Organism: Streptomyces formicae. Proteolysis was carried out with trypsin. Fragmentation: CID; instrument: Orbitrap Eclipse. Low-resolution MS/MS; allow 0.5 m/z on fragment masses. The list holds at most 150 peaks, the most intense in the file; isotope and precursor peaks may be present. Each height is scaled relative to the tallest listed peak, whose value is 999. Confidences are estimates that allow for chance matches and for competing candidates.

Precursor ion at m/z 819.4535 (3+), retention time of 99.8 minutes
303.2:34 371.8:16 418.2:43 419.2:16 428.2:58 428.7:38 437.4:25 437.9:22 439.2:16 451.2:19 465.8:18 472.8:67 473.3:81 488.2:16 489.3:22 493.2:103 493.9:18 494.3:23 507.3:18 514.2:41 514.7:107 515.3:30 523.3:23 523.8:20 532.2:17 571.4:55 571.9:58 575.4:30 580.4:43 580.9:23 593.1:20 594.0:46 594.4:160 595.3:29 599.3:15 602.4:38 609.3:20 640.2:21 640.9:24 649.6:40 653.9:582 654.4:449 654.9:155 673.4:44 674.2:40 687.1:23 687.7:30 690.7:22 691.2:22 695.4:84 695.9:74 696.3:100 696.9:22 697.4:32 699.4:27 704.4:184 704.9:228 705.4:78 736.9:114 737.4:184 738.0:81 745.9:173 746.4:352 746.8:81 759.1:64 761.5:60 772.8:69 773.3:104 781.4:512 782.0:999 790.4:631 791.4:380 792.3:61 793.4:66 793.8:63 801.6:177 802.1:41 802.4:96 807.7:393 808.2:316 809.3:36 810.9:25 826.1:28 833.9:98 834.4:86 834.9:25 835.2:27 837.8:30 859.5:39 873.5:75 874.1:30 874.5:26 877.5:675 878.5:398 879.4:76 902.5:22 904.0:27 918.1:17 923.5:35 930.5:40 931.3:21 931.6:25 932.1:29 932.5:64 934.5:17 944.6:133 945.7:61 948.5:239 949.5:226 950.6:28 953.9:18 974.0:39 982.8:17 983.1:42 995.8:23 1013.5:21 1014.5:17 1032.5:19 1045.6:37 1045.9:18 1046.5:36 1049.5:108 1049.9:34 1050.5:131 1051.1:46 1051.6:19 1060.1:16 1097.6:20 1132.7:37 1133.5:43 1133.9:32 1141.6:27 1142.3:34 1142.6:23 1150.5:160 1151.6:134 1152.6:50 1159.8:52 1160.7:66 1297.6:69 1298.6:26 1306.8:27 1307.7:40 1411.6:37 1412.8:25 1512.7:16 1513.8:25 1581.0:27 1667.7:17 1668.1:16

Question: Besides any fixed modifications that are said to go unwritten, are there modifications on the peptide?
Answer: Yes, a TMTpro tag on the N-terminus and oxidation to kynurenine on W18.

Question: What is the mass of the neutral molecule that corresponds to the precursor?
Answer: The m/z less the proton mass (1.00728), all multiplied by 3, is 2455.339 Da.

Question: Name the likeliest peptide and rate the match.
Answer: (+304.21)-IALASLATNFTTASPVTW(+3.99)QR
Est. probability: 90%

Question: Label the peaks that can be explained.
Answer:
m/z 303.2: y2
m/z 493.2: y3
m/z 594.4: y4
m/z 790.4: y6
m/z 877.5: y7
m/z 948.5: y8
m/z 1049.5: y9
m/z 1150.5: y10
m/z 1297.6: y11
m/z 1411.6: y12
m/z 1512.7: y13
m/z 418.2: b1
m/z 489.3: b2
m/z 602.4: b3
m/z 673.4: b4
m/z 944.6: b7
m/z 1159.8: b9
m/z 1306.8: b10
m/z 653.9: b10++
m/z 704.9: b11++
m/z 833.9: b14++
m/z 930.5: y8-H2O
m/z 695.4: b11-H2O++
m/z 745.9: b12-H2O++
m/z 781.4: b13-H2O++
m/z 419.2: b1 M+1
m/z 595.3: y4 M+1
m/z 791.4: y6 M+1
m/z 878.5: y7 M+1
m/z 945.7: b7 M+1
m/z 1151.6: y10 M+1
m/z 1298.6: y11 M+1
m/z 1412.8: y12 M+1

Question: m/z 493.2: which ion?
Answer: Peak m/z 493.2 -> y3: the last 3 residues (WQR), charge 1+.

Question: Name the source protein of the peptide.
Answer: Uncharacterized protein (KY5_7900c, A0A291QMY5), residues 77 to 96.

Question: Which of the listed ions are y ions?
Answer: y2, y3, y4, y6, y7, y8, y9, y10, y11, y12 and y13.